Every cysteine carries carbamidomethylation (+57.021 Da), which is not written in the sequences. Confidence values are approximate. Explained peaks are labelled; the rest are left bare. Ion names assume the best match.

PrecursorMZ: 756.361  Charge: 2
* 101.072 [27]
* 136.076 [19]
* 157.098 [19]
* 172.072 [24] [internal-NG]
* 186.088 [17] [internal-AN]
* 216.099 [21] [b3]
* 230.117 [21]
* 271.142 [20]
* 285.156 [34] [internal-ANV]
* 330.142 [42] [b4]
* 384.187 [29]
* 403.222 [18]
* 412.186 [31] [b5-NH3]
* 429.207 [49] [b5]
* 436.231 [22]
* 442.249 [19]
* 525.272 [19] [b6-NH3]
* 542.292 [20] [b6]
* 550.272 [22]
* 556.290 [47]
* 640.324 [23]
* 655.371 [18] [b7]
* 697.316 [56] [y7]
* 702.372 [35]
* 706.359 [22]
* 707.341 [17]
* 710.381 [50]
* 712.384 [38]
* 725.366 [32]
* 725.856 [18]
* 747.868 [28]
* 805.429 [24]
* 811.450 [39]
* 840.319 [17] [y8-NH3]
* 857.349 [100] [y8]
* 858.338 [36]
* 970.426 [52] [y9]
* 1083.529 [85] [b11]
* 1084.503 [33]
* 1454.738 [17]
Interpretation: SGANVLICGPNGCGK[Label:13C(6)15N(2)] (confidence 99%)
Chemical formula: C54[13C]6H102N18[15N]2O21S2
Matched intensity: 46%
Bonds covered: 7 of 14
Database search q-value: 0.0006
Taxon: Homo sapiens

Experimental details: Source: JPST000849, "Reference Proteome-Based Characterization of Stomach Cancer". The sample was obtained from Homo sapiens. Conditions of this sample: strain: SNU-5; material: cells; health: stomach cancer; fraction: fraction 7. Cleaved with trypsin. Setup: Q Exactive, HCD.